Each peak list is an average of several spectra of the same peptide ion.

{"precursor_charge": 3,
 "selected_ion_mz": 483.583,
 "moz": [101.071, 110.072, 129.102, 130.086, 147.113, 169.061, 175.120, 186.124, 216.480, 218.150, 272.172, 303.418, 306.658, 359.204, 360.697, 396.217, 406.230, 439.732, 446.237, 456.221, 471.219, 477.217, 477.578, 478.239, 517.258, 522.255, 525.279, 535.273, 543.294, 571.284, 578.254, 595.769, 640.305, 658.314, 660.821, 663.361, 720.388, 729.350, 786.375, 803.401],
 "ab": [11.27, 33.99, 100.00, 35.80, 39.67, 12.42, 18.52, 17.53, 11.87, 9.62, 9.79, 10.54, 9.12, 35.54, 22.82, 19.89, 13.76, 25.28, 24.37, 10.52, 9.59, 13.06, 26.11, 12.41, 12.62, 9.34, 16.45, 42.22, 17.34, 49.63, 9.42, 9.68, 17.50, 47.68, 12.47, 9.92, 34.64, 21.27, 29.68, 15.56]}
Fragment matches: y1-H2O 129.102 | y1-NH3 130.086 | y1 147.113 | internal GK 186.124 | y2 218.150 | y7²⁺ 360.697 | y8²⁺ 396.217 | y4 406.230 | y9²⁺ 439.732 | parent-H2O³⁺ 477.578 | y5-H2O 517.258 | b10²⁺ 522.255 | y5 535.273 | a5 543.294 | b5 571.284 | b6-H2O 640.305 | b6 658.314 | y6 663.361 | y7 720.388 | b7 729.350 | b8 786.375
Putative peptide: LREGN(deam)SAGKETSAK
Certainty: 0.99
Next best: -
PTMs: deamidation on N5
Molecular formula: C58H101N19O24
Bond coverage: 8 of 13

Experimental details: Species: Escherichia coli. Spectra were acquired by HCD fragmentation.